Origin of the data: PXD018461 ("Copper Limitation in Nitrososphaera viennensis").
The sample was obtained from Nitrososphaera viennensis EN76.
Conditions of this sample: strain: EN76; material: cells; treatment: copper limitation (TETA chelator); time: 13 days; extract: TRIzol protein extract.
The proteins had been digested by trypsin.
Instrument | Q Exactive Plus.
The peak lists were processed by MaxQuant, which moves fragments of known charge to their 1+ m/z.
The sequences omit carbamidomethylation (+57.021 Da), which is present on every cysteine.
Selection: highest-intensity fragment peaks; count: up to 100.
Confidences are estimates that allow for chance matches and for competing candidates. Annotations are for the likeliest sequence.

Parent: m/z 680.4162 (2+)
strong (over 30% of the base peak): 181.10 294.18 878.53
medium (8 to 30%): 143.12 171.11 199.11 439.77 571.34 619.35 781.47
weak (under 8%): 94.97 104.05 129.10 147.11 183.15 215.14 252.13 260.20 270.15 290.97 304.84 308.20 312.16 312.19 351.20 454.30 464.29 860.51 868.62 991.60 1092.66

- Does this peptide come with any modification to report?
  No, none to report.

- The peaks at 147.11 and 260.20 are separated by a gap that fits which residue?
  The gap comes to 113.09. The residue that fits is leucine or isoleucine (L/I), residue mass 113.08.

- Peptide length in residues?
  The peptide has 13 residues.

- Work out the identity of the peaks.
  [(147.11, "y1"), (260.20, "y2"), (571.34, "y5"), (781.47, "y7"), (878.53, "y8"), (439.77, "y8^2"), (991.60, "y9"), (1092.66, "y10"), (171.11, "b2"), (129.10, "y1-18"), (860.51, "y8-18"), (351.20, "b4-18"), (464.29, "b5-18"), (143.12, "a2"), (181.10, "internal PT-18"), (199.11, "internal PT"), (215.14, "internal TL"), (252.13, "internal APT-18"), (270.15, "internal APT"), (294.18, "internal PTL-18"), (308.20, "internal LPP"), (312.19, "internal PTL")]

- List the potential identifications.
  VAPTLPPIPVDLK [high]

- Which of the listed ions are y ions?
  y1, y2, y5, y7, y8, y9 and y10.

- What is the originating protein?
  Uncharacterized protein (NVIE_004690, A0A060HH37), residues 111 to 123.